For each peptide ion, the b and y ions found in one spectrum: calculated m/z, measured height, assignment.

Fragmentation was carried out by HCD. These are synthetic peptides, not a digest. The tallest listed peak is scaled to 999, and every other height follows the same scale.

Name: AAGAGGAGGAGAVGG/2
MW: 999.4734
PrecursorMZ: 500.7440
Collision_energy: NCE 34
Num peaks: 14
133.061 999 y2
143.081 133 b2
200.103 195 b3
232.129 260 y3
271.140 82 b4
328.162 59 b5
385.183 206 b6
456.220 123 b7
513.242 95 b8
570.263 204 b9
641.300 127 b10
698.322 640 b11
769.359 520 b12
868.427 31 b13

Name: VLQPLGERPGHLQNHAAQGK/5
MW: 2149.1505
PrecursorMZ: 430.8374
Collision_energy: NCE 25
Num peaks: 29
147.113 33 y1
204.134 61 y2
213.160 242 b2
237.637 10 y5++
306.167 37 y6++
322.842 7 y9+++
332.193 29 y3
341.218 56 b3
363.188 19 y7++
368.528 16 y10+++
403.230 117 y4
419.886 12 y12+++
427.217 30 y8++
438.271 10 b4
471.920 87 y13+++
474.267 166 y5
483.759 95 y9++
514.934 51 y14+++
533.941 857 y15+++
552.289 11 y10++
571.636 421 y16+++
603.987 999 y17+++
611.326 23 y6
629.326 35 y12++
707.377 6 y13++
725.369 28 y7
800.409 61 y15++
853.427 10 y8
856.951 21 y16++

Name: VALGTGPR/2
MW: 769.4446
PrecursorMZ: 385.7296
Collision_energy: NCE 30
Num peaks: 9
171.113 523 b2
175.119 353 y1
272.172 40 y2
300.677 47 y6++
329.193 156 y3
430.241 118 y4
487.262 749 y5
600.346 999 y6
671.383 505 y7

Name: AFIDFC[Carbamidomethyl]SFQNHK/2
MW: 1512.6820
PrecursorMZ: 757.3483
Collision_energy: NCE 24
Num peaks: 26
147.113 103 y1
219.113 719 b2
284.172 87 y2
332.197 162 b3
398.215 147 y3
447.224 317 b4
460.706 54 y7++
526.273 95 y4
534.240 270 y8++
591.753 476 y9++
594.292 96 b5
648.296 999 y10++
673.342 130 y5
684.296 22 b11++
721.830 220 y11++
754.323 69 b6
760.374 426 y6
841.355 26 b7
920.404 635 y7
988.423 29 b8
1067.473 447 y8
1116.482 23 b9
1182.500 872 y9
1230.525 21 b10
1295.584 277 y10
1367.584 74 b11

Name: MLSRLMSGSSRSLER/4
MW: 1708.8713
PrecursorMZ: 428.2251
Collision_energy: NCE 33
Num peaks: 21
175.119 195 y1
245.132 25 b2
304.162 15 y2
330.693 7 y5++
374.209 7 y6++
417.246 19 y3
417.725 10 y7++
446.236 40 y8++
460.246 24 y12+++
469.580 8 b13+++
482.241 11 b9++
488.265 29 b4
489.256 803 y13+++
489.752 157 y9++
504.278 81 y4
526.951 999 y14+++
601.349 25 b5
611.814 116 y11++
647.324 17 b12++
689.865 9 y12++
703.866 28 b13++

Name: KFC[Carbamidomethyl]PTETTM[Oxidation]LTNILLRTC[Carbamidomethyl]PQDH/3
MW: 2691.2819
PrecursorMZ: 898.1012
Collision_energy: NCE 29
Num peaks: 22
156.077 999 y1
271.104 168 y2
276.171 87 b2
436.201 204 b3
496.215 206 y4
570.285 27 y9++
626.827 46 y10++
663.807 26 b11++
757.293 33 y6
763.344 47 b6
777.371 43 b13++
913.394 62 y7
965.480 47 y16++
1026.479 46 y8
1099.044 46 b18++
1129.051 197 y19++
1139.563 69 y9
1209.067 39 y20++
1211.600 57 b20++
1252.647 57 y10
1269.114 53 b21++
1282.601 66 y21++

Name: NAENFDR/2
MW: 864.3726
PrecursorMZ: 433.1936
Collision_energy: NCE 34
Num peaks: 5
175.119 999 y1
315.130 213 b3
437.214 104 y3
551.257 514 y4
680.300 500 y5

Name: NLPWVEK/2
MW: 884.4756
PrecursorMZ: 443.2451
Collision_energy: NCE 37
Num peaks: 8
147.113 535 y1
228.134 196 b2
276.155 643 y2
325.187 25 b3
329.682 363 y5++
375.224 999 y3
561.303 754 y4
658.356 927 y5

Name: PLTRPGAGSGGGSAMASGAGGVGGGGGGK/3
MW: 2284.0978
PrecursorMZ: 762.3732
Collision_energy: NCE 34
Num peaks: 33
147.113 92 y1
204.134 85 y2
211.144 104 b2
261.156 79 y3
312.192 81 b3
318.177 127 y4
375.199 154 y5
432.220 260 y6
468.293 209 b4
476.254 115 b11++
489.242 952 y7
504.765 175 b12++
548.281 573 b13++
583.799 692 b14++
588.310 173 y8
645.331 321 y9
649.320 160 b15++
684.838 109 b16++
702.353 999 y10
728.354 60 b17++
773.390 302 y11
830.411 744 y12
837.458 71 b9
894.479 71 b10
917.444 953 y13
988.481 574 y14
1008.522 122 b12
1094.530 78 y28++
1095.554 171 b13
1119.521 196 y15
1166.591 500 b14
1297.632 157 b15
1368.669 77 b16

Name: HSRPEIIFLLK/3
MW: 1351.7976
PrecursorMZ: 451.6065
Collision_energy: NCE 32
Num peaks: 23
147.113 662 y1
191.103 27 b3++
225.098 17 b2
260.197 208 y2
304.151 135 b5++
360.693 206 b6++
373.281 40 y3
381.199 18 b3
417.235 799 b7++
490.769 999 b8++
520.349 63 y4
547.311 145 b9++
564.861 13 y9++
603.853 16 b10++
607.295 57 b5
608.377 167 y10++
633.433 34 y5
720.379 227 b6
746.517 17 y6
833.463 441 b7
972.613 12 y8
980.531 503 b8
1093.615 131 b9